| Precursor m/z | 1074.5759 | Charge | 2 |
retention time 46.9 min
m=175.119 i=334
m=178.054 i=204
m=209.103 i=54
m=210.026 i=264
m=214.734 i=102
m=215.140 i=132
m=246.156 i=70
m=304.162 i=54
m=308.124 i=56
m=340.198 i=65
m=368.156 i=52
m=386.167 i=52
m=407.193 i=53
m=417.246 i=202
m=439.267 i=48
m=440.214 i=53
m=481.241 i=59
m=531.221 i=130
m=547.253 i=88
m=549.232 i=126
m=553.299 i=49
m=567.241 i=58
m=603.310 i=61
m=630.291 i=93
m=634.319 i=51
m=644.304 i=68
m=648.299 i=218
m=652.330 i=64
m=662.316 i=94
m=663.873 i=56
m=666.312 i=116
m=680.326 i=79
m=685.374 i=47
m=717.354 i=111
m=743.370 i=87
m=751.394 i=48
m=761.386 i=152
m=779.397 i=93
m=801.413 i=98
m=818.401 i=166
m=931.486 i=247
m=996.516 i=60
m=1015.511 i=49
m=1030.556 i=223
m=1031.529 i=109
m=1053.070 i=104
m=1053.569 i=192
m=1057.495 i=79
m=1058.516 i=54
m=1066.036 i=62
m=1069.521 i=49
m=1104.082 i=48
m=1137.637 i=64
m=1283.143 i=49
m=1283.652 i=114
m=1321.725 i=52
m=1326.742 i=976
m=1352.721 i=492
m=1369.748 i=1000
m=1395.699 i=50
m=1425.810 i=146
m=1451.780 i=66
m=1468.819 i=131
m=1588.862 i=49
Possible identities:
- ITGTGSYVPAK[Carbamyl]VLTNADLER (90%)
PTMs: carbamylation on K11
Elemental formula: C93H154N26O32
Theoretical neutral mass: 2147.1222 Da
Explained intensity: 47%
Bonds covered: 11 of 19
Protein match: Beta-ketoacyl-[acyl-carrier-protein] synthase III (fabH, A0A0S4KSC0)
Location: 5-24
Measured neutral mass: 2147.137 Da
Residues whose order the peaks leave open: I1-T2, G3-Y7, P9-K11, A16-D17
Explained peaks:
  1369.748 y(12)
  1352.721 y(12)-NH3
  175.119 y(1)
  931.486 y(8)
  1030.556 y(9)
  417.246 y(3)
  818.401 y(7)
  761.386 b(8)-H2O
  215.140 b(2)
  1468.819 y(13)
  717.354 y(6)
  662.316 b(7)-H2O
  779.397 b(8)
  680.326 b(7)
  1451.780 y(13)-NH3
  340.198 internal-PAK[Carbamyl]
  652.330 a(7)
  603.310 y(5)
  308.124 internal-GSY
  304.162 y(2)
  407.193 internal-GSYV
  439.267 internal-VPAK[Carbamyl]
  685.374 y(12) 2+

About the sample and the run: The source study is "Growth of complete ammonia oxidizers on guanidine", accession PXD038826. organism=Candidatus Nitrospira inopinata. Digestion of the proteins employed trypsin. Acquired on Q Exactive HF with HCD.